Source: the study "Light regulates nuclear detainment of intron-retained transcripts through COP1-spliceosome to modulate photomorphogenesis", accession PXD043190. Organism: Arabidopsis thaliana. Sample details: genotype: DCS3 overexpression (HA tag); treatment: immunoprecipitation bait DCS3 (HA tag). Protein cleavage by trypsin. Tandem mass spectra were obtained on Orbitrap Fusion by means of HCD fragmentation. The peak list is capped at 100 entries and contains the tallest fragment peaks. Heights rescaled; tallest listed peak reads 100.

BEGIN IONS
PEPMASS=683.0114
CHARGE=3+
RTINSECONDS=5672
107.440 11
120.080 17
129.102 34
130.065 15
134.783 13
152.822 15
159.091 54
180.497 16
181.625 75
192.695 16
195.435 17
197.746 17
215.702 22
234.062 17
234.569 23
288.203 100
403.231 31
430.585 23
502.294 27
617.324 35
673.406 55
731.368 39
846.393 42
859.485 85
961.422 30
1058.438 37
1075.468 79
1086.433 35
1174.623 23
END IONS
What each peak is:
288.203	y2
403.231	y3
502.294	y4
617.324	y5
731.368	y6
846.393	y7
961.422	y8
1075.468	y9
673.406	b6
859.485	b7
1058.438	y9-NH3
120.080	imm F
159.091	imm W
ID: KILNGFWLNDDNDVDLR - 0.99
Bonds covered: 10 of 16
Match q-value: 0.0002
Observed mass: 2046.012 Da
Stretches of unproven order: K1-F6, L16-R17